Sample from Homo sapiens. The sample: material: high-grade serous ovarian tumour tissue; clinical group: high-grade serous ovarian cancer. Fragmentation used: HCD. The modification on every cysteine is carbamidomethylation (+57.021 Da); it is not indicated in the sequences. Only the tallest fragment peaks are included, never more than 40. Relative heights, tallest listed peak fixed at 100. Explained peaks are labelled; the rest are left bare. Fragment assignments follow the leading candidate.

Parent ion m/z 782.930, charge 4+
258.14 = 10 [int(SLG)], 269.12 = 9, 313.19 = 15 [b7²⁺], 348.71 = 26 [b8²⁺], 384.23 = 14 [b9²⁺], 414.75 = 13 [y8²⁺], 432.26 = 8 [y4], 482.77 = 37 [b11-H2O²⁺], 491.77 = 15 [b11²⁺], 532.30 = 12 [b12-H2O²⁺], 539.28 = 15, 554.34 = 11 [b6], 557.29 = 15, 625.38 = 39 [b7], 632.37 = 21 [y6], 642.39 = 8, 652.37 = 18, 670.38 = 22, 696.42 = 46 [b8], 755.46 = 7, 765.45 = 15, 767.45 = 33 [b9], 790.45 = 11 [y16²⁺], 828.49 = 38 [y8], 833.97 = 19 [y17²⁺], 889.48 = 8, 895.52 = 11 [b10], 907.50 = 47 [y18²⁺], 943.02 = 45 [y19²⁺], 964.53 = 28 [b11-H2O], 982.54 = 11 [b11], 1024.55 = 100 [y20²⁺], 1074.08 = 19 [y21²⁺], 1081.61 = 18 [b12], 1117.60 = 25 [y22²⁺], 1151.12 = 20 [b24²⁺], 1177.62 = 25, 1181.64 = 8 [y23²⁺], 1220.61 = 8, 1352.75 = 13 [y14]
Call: RLAAAAAAAQSVYAFSARPLAGGEPVSLGSLR (90%)
PTMs: none; Molecular formula: C138H226N42O41; Taxon: Homo sapiens; Order not shown by the fragments: R1-A6, A17-R18, P19-E24, P25-V26, S27-L28, G29-R32